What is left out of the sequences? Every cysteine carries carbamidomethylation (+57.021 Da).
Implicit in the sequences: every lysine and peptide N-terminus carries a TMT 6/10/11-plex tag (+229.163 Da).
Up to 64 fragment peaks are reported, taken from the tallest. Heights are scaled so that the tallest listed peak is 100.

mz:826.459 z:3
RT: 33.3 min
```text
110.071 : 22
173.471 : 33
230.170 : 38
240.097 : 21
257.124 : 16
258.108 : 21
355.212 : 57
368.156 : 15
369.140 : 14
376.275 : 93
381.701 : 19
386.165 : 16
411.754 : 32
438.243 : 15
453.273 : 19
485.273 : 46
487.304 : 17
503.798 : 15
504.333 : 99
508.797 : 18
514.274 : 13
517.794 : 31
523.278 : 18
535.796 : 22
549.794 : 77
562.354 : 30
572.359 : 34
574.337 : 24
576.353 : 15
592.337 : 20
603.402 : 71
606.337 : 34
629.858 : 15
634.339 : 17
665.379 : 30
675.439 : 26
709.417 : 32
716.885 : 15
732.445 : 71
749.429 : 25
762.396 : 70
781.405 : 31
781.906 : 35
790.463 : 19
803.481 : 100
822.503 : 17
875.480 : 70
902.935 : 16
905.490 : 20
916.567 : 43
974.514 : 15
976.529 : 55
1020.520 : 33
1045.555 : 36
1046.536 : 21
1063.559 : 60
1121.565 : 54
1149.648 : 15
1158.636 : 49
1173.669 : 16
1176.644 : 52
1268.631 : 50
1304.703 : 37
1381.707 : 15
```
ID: FEQQITSIQQELAEVQK
Confidence: 99%
Molecular formula: C104[13C]8H183N25[15N]2O35
Calculated monoisotopic mass: 2476.3579 Da
Matched intensity: 51%
Bonds covered: 13 of 16
Protein's organism: Chaetomium thermophilum
Precursor neutral mass: 2476.355 Da
Order taken from the database: F1-Q3, Q10-E11
Peak assignments:
```text
110.071 : 22 <?>
173.471 : 33 <?>
230.170 : 38 <cleaved tag>
240.097 : 21 <EQ-H2O internal>
257.124 : 16 <QQ internal>
258.108 : 21 <EQ internal>
355.212 : 57 <?>
368.156 : 15 <EQQ-H2O internal>
369.140 : 14 <?>
376.275 : 93 <y1>
381.701 : 19 <?>
386.165 : 16 <EQQ internal>
411.754 : 32 <?>
438.243 : 15 <?>
453.273 : 19 <?>
485.273 : 46 <?>
487.304 : 17 <y2-NH3>
503.798 : 15 <?>
504.333 : 99 <y2>
508.797 : 18 <?>
514.274 : 13 <?>
517.794 : 31 <?>
523.278 : 18 <?>
535.796 : 22 <?>
549.794 : 77 <?>
562.354 : 30 <?>
572.359 : 34 <?>
574.337 : 24 <?>
576.353 : 15 <?>
592.337 : 20 <?>
603.402 : 71 <y3>
606.337 : 34 <?>
629.858 : 15 <?>
634.339 : 17 <b3>
665.379 : 30 <?>
675.439 : 26 <?>
709.417 : 32 <?>
716.885 : 15 <?>
732.445 : 71 <y4>
749.429 : 25 <?>
762.396 : 70 <b4>
781.405 : 31 <?>
781.906 : 35 <?>
790.463 : 19 <?>
803.481 : 100 <y5>
822.503 : 17 <?>
875.480 : 70 <b5>
902.935 : 16 <?>
905.490 : 20 <?>
916.567 : 43 <y6>
974.514 : 15 <?>
976.529 : 55 <b6>
1020.520 : 33 <?>
1045.555 : 36 <b7-H2O>
1046.536 : 21 <b7-NH3>
1063.559 : 60 <b7>
1121.565 : 54 <?>
1149.648 : 15 <?>
1158.636 : 49 <b8-H2O>
1173.669 : 16 <y8>
1176.644 : 52 <b8>
1268.631 : 50 <?>
1304.703 : 37 <b9>
1381.707 : 15 <?>
```
Likely also present: AVATHLM[Oxidation]ELFTDDDLWK (3+, m/z 827.10): 562.354 [y2], 572.359 [b4], 675.439 [y3], 709.417 [b5], 790.463 [y4], 822.503 [b6], 905.490 [y5], 1020.520 [y6], 1121.565 [y7], 1268.631 [y8]

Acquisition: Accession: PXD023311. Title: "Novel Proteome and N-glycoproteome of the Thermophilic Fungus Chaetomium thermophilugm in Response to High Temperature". The origin of the sample is Thermochaetoides thermophila. Sample details: strain: CGMCC 3.17990; material: mycelium; medium: CCM medium; time: 3 days growth; temperature: 30, 50 and 55 °C mixed in one TMT set; fraction: 1. Protease: trypsin. Instrument: Q Exactive Plus; fragmentation: HCD.